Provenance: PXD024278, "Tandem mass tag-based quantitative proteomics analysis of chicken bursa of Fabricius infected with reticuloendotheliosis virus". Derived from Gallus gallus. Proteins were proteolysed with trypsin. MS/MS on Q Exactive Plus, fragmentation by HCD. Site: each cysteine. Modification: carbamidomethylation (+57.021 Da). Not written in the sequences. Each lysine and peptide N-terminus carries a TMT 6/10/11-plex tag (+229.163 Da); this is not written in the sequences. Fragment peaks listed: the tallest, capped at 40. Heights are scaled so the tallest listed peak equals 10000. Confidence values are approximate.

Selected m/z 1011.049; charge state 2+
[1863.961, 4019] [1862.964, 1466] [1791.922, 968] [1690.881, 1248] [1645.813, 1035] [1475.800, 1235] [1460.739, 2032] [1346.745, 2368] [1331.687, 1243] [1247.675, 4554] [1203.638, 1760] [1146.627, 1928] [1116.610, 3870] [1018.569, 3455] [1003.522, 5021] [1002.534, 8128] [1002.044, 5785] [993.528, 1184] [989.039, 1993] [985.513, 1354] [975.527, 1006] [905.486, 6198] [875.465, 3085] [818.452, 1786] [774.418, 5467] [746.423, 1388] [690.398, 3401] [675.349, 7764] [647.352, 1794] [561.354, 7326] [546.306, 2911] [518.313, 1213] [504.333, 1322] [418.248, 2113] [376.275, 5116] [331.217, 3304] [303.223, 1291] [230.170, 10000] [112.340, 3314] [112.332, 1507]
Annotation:
* 376.28 = y1+
* 504.33 = y2+
* 561.35 = y3+
* 690.40 = y4+
* 818.45 = y5+
* 905.49 = y6+
* 1018.57 = y7+
* 1146.63 = y8+
* 1247.68 = y9+
* 1346.75 = y10+
* 1690.88 = y13+
* 331.22 = b1+
* 418.25 = b2+
* 546.31 = b3+
* 675.35 = b4+
* 774.42 = b5+
* 875.47 = b6+
* 1003.52 = b7+
* 1116.61 = b8+
* 1203.64 = b9+
* 1331.69 = b10+
* 1460.74 = b11+
* 1645.81 = b13+
* 985.51 = b7-H2O+
* 303.22 = a1+
* 518.31 = a3+
* 647.35 = a4+
* 746.42 = a5+
* 975.53 = a7+
* 1002.04 = p-H2O++
* 1002.53 = p-NH3++
* 230.17 = cleaved tag
Likeliest peptide: TSQEVTQLSQEGQK 99%
PTMs: only the fixed ones
Formula: C79[13C]8H147N21[15N]2O31
Calculated mass: 2020.0842 Da
Intensity explained: 88%
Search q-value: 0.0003
Precursor neutral mass: 2020.083 Da
Residues the ladder does not order: none